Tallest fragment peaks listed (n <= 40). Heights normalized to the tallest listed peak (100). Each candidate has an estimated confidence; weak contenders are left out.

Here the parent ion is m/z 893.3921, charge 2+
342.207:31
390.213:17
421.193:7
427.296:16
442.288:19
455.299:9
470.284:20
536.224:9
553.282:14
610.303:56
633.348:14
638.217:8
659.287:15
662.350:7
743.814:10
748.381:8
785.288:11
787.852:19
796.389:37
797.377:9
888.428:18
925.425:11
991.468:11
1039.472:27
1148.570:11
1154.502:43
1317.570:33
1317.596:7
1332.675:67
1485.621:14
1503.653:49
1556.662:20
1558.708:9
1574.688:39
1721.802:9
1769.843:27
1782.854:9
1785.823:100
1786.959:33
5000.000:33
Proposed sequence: (+57.02)-M(+15.99)C(+57.02)C(+57.02)LFINDLDAGAGR (long shot, 30%); alternatively something unlisted (likely, 70%)
Ions assigned: 638.217 b4 | 785.288 b5 | 888.428 y9 | 1148.570 y11

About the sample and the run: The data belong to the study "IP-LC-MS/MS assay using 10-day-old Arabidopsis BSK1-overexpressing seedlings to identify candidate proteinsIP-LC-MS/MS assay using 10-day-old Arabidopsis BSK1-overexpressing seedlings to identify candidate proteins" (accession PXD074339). The origin of the sample is Arabidopsis thaliana. Experimental condition: material: seedlings; time: 10 days; extract: anti-GFP immunoprecipitation. Protein digestion was performed with trypsin. Mass spectrometer: timsTOF Pro. Fragmentation method: CID.